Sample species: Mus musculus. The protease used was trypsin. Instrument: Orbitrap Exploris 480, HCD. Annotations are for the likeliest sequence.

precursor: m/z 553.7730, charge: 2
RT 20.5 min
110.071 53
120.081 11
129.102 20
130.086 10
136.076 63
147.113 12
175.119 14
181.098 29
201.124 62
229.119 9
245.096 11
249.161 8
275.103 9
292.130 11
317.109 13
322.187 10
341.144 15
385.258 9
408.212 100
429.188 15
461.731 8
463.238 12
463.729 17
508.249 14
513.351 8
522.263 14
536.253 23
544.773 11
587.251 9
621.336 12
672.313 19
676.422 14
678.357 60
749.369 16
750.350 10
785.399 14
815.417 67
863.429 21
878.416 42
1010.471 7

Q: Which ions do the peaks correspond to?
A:
175.12 y1
508.25 y4
621.34 y5
678.36 y6
815.42 y7
408.21 y7^2
292.13 b2
429.19 b3
463.24 y8-H2O^2
463.73 y8-NH3^2
275.10 b2-NH3
544.77 p-H2O^2
110.07 immonium H
120.08 immonium F
136.08 immonium Y

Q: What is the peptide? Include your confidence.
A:
1. YQHGLEFGR (almost certain, 99%)

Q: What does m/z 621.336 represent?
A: You are looking at y5 at m/z 621.336, which corresponds to the last 5 residues (LEFGR), charge 1+.

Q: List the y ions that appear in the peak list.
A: y1, y4, y5, y6 and y7.